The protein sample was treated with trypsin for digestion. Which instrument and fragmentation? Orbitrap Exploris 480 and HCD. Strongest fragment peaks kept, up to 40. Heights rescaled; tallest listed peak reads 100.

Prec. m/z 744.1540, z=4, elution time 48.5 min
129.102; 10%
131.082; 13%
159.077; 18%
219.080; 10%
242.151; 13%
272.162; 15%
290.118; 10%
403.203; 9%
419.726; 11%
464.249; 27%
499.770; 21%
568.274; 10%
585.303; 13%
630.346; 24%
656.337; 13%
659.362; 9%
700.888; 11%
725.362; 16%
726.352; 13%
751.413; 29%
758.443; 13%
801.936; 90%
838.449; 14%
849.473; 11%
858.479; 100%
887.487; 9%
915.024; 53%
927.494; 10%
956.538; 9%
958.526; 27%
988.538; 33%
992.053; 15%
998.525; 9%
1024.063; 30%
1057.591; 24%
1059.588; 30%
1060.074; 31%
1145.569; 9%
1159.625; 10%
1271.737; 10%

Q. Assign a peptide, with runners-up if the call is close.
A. SALQNAASIAAM(ox)ILTTETLVAEKPEKEK, firm

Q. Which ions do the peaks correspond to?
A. 630.346 [y_5], 758.443 [y_6], 887.487 [y_7], 958.526 [y_8], 1057.591 [y_9], 1271.737 [y_11], 700.888 [y_12^2+], 751.413 [y_13^2+], 801.936 [y_14^2+], 858.479 [y_15^2+], 915.024 [y_16^2+], 988.538 [y_17^2+], 659.362 [y_17^3+], 1024.063 [y_18^2+], 1159.625 [y_21^2+], 159.077 [b_2], 272.162 [b_3], 585.303 [b_6], 656.337 [b_7], 927.494 [b_10], 998.525 [b_11], 1145.569 [b_12], 129.102 [y_1-H2O], 849.473 [y_15-H2O^2+], 956.538 [y_17-CH4SO^2+], 992.053 [y_18-CH4SO^2+], 568.274 [b_6-NH3], 725.362 [b_8-H2O], 726.352 [b_8-NH3], 838.449 [b_9-H2O], 131.082 [a_2], 219.080 [AM(ox) internal], 242.151 [LQ internal], 290.118 [AAM(ox) internal], 403.203 [IAAM(ox) internal]

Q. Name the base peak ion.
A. m/z 858.479 corresponds to y_15^2+, i.e. the last 15 residues (LTTETLVAEKPEKEK), charge 2+.

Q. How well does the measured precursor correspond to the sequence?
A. The calculated m/z equals 744.1508; accordingly, the error equals +4.3 ppm.

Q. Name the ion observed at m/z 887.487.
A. Peak at m/z 887.487, assigned y_7: the last 7 residues (EKPEKEK), charge 1+.

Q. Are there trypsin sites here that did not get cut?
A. Yes, 1: after K26.